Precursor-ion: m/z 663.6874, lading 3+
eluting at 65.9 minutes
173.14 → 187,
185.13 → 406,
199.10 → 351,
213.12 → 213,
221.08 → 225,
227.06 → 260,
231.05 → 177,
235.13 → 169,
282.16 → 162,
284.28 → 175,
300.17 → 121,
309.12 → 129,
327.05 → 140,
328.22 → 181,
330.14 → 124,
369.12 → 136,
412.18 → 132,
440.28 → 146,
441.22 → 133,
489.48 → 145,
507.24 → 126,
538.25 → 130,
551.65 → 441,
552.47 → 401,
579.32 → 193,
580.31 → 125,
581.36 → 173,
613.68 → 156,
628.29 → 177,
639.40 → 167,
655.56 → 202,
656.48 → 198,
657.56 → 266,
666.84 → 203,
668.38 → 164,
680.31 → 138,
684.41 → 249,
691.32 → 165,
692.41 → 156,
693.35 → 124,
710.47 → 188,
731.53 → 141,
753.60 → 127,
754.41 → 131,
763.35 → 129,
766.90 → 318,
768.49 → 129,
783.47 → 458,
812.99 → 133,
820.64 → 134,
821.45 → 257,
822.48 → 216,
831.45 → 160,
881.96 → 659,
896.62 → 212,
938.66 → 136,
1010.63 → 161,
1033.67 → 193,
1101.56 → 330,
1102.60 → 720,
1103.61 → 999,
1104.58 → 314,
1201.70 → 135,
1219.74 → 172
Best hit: ILTEAEIDAHLVALAER[+10.0083]D
Certainty: firm, 99%
Theoretical neutral mass: 1988.0454 Da; Precursor error: -2.5 ppm; Share of listed intensity explained: 31%; Cleavages seen: 13 of 17; Measured neutral mass: 1988.040 Da; Residues whose order the peaks leave open: A13-E16, R17-D18
Fragment matches:
300.17 y2
684.41 y6
783.47 y7
896.62 y8
1033.67 y9
369.12 y10^3
1219.74 y11
666.84 y12^2
731.53 y13^2
766.90 y14^2
831.45 y15^2
881.96 y16^2
938.66 y17^2
227.06 b2
328.22 b3
282.16 y2-18
412.18 y3-17
639.40 b6-18
199.10 a2

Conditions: The sample is from Homo sapiens. The peptides come from proteins digested with trypsin. Setup: Orbitrap Ascend, HCD. Expect fragment mass errors of up to 0.5 m/z.